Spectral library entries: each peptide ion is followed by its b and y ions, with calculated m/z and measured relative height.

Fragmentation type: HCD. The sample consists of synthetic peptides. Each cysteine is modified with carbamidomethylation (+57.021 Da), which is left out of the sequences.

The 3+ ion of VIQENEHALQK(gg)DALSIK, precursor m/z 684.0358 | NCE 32
m/z 147.113 (I=58) (y1), m/z 213.160 (I=56) (b2), m/z 260.197 (I=32) (y2), m/z 341.218 (I=13) (b3), m/z 347.229 (I=61) (y3), m/z 460.313 (I=20) (y4), m/z 461.225 (I=4) (b8^2), m/z 531.350 (I=42) (y5), m/z 646.377 (I=30) (y6), m/z 669.380 (I=24) (y11^2)
m/z 733.902 (I=7) (y12^2), m/z 790.923 (I=32) (y13^2), m/z 852.439 (I=7) (b14^2), m/z 855.444 (I=86) (y14^2), m/z 888.515 (I=25) (y7), m/z 919.474 (I=100) (y15^2), m/z 921.442 (I=8) (b8), m/z 976.016 (I=31) (y16^2), m/z 1016.573 (I=32) (y8), m/z 1129.658 (I=39) (y9)
m/z 1200.695 (I=39) (y10), m/z 1337.754 (I=13) (y11)

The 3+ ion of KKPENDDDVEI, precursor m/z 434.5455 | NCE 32
m/z 129.102 (I=65) (b2^2), m/z 132.102 (I=100) (y1), m/z 257.197 (I=12) (b2), m/z 261.145 (I=2) (y2), m/z 356.685 (I=3) (b6^2), m/z 414.198 (I=10) (b7^2), m/z 471.712 (I=72) (b8^2), m/z 483.293 (I=4) (b4), m/z 521.246 (I=11) (b9^2), m/z 585.767 (I=3) (b10^2)
m/z 597.336 (I=3) (b5), m/z 712.362 (I=3) (b6), m/z 827.389 (I=4) (b7), m/z 942.416 (I=36) (b8), m/z 1041.485 (I=9) (b9)

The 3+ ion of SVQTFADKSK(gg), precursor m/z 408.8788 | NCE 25
m/z 187.108 (I=91) (b2), m/z 261.156 (I=14) (y1), m/z 315.166 (I=13) (b3), m/z 331.677 (I=4) (y5^2), m/z 348.188 (I=31) (y2), m/z 405.211 (I=19) (y6^2), m/z 416.214 (I=10) (b4), m/z 455.735 (I=8) (y7^2), m/z 476.283 (I=24) (y3), m/z 482.740 (I=77) (b9^2)
m/z 519.764 (I=13) (y8^2), m/z 563.282 (I=3) (b5), m/z 591.310 (I=61) (y4), m/z 662.347 (I=100) (y5), m/z 809.415 (I=55) (y6), m/z 910.463 (I=14) (y7)

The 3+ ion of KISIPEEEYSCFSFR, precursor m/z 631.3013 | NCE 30
m/z 175.119 (I=27) (y1), m/z 242.186 (I=4) (b2), m/z 270.181 (I=3) (b5^2), m/z 278.648 (I=3) (y4^2), m/z 322.187 (I=11) (y2), m/z 329.218 (I=4) (b3), m/z 334.703 (I=3) (b6^2), m/z 358.663 (I=12) (y5^2), m/z 399.224 (I=3) (b7^2), m/z 402.179 (I=9) (y6^2)
m/z 409.219 (I=36) (y3), m/z 442.302 (I=53) (b4), m/z 463.745 (I=4) (b8^2), m/z 483.711 (I=11) (y7^2), m/z 539.355 (I=2) (b5), m/z 545.277 (I=2) (b9^2), m/z 556.288 (I=62) (y4), m/z 588.793 (I=3) (b10^2), m/z 668.398 (I=22) (b6), m/z 716.318 (I=58) (y5)
m/z 797.440 (I=27) (b7), m/z 803.350 (I=100) (y6), m/z 926.483 (I=39) (b8), m/z 966.414 (I=40) (y7), m/z 1089.546 (I=7) (b9), m/z 1095.456 (I=12) (y8), m/z 1224.499 (I=7) (y9)

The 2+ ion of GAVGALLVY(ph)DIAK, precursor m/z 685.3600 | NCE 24
m/z 129.066 (I=1) (b2), m/z 147.113 (I=4) (y1), m/z 218.150 (I=4) (y2), m/z 228.134 (I=11) (b3), m/z 285.156 (I=8) (b4), m/z 331.234 (I=2) (y3), m/z 356.193 (I=29) (b5), m/z 446.261 (I=5) (y4), m/z 451.225 (I=1) (y7^2), m/z 469.277 (I=40) (b6)
m/z 507.767 (I=4) (y8^2), m/z 543.286 (I=1) (y9^2), m/z 571.797 (I=3) (y10^2), m/z 582.361 (I=27) (b7), m/z 621.331 (I=17) (y11^2), m/z 681.429 (I=10) (b8), m/z 689.291 (I=43) (y5), m/z 788.359 (I=85) (y6), m/z 901.443 (I=100) (y7), m/z 924.459 (I=2) (b9)
m/z 1014.527 (I=53) (y8), m/z 1039.486 (I=1) (b10), m/z 1085.564 (I=14) (y9), m/z 1142.586 (I=38) (y10), m/z 1152.570 (I=1) (b11), m/z 1223.607 (I=2) (b12), m/z 1241.654 (I=1) (y11)

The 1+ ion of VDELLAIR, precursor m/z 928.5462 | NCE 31
m/z 175.119 (I=29) (y1), m/z 215.103 (I=5) (b2), m/z 344.145 (I=21) (b3), m/z 359.240 (I=4) (y3), m/z 457.229 (I=17) (b4), m/z 472.324 (I=5) (y4), m/z 570.313 (I=8) (b5), m/z 585.408 (I=25) (y5), m/z 641.350 (I=14) (b6), m/z 714.451 (I=100) (y6)
m/z 754.435 (I=3) (b7)

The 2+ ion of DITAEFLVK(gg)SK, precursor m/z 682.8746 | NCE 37
m/z 147.113 (I=12) (y1), m/z 229.118 (I=52) (b2), m/z 234.145 (I=21) (y2), m/z 330.166 (I=33) (b3), m/z 401.203 (I=5) (b4), m/z 476.283 (I=100) (y3), m/z 530.246 (I=7) (b5), m/z 575.351 (I=65) (y4), m/z 688.435 (I=45) (y5), m/z 835.504 (I=50) (y6)
m/z 964.546 (I=34) (y7), m/z 1035.583 (I=23) (y8), m/z 1136.631 (I=21) (y9)

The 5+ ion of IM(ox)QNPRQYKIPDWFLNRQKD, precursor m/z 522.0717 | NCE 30
m/z 134.045 (I=17) (y1), m/z 261.127 (I=15) (b2), m/z 262.140 (I=9) (y2), m/z 330.675 (I=3) (y5^2), m/z 378.695 (I=3) (b6^2), m/z 387.217 (I=6) (y6^2), m/z 389.185 (I=3) (b3), m/z 390.198 (I=2) (y3), m/z 392.538 (I=2) (b9^3), m/z 430.233 (I=14) (b10^3)
m/z 440.223 (I=61) (y10^3), m/z 442.724 (I=7) (b7^2), m/z 460.751 (I=11) (y7^2), m/z 462.583 (I=2) (b11^3), m/z 477.917 (I=1) (y11^3), m/z 500.926 (I=5) (b12^3), m/z 503.228 (I=3) (b4), m/z 524.256 (I=5) (b8^2), m/z 553.791 (I=40) (y8^2), m/z 562.952 (I=2) (b13^3)
m/z 588.303 (I=34) (b9^2), m/z 611.304 (I=20) (y9^2), m/z 611.975 (I=2) (b14^3), m/z 644.845 (I=10) (b10^2), m/z 659.831 (I=100) (y10^2), m/z 660.342 (I=96) (y5), m/z 702.041 (I=16) (y16^3), m/z 716.373 (I=9) (y11^2), m/z 740.055 (I=9) (y17^3), m/z 773.426 (I=21) (y6)
m/z 780.420 (I=2) (y12^2), m/z 782.742 (I=3) (y18^3), m/z 884.441 (I=3) (b7), m/z 920.495 (I=10) (y7), m/z 1047.504 (I=4) (b8), m/z 1106.574 (I=5) (y8), m/z 1221.601 (I=2) (y9), m/z 1318.654 (I=2) (y10)